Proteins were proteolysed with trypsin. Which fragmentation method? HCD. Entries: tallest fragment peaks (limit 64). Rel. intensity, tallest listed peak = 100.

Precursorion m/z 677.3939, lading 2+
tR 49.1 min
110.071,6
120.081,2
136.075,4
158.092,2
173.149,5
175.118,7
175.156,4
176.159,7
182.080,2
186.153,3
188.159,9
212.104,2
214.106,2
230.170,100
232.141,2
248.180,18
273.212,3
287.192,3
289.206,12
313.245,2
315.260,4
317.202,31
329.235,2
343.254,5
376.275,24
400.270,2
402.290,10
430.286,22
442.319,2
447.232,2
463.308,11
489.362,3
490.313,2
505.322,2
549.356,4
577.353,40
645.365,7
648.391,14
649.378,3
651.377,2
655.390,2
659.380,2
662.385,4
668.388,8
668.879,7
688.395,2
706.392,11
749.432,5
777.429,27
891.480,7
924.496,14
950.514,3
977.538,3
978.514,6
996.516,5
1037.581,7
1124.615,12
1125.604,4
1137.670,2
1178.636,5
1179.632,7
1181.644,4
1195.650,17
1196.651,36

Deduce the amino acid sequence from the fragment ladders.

Neutral mass 1352.773 Da (precursor m/z 677.3939, 2+).

y series (read from the C-terminus; start 19.018, water plus a proton):
y1 376.275: +357.257 = K(+229.16)
y2 463.308: +87.033 = S
y4 706.392: +243.084 = a gap consistent with D + Q, or E + N, or G + W
y6 924.496: +218.104 = a gap consistent with A + F
y7 1037.581: +113.085 = L/I
MH+ - last y ion: 316.20 = S with the terminal +229.16

With a proton (1.007) as the starting point, the b ladder from the N-terminus reads:
b1 317.202: +316.195 = S with the terminal +229.16
b2 430.286: +113.084 = L/I
b3 577.353: +147.067 = F
b4 648.391: +71.038 = A
b5 777.429: +129.038 = E
b6 891.480: +114.051 = N
b7 978.514: +87.034 = S
What is left from the last b ion to MH+ less water: 357.26 = K(+229.16)

The matching peptide is [TMT6plex]-SLFAENSK[TMT6plex]; 1352.771 Da is its calculated mass. The masses do not tell L from I, so that choice is not read from the ladders.

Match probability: 0.99
Fragment assignments: 376.28 y1, 463.31 y2, 706.39 y4, 924.50 y6, 1037.58 y7, 317.20 b1, 430.29 b2, 577.35 b3, 648.39 b4, 777.43 b5, 891.48 b6, 978.51 b7, 289.21 a1, 402.29 a2, 549.36 a3, 950.51 a7, 668.39 precursor-H2O 2+, 668.88 precursor-NH3 2+, 120.08 F immonium, 230.17 tag ion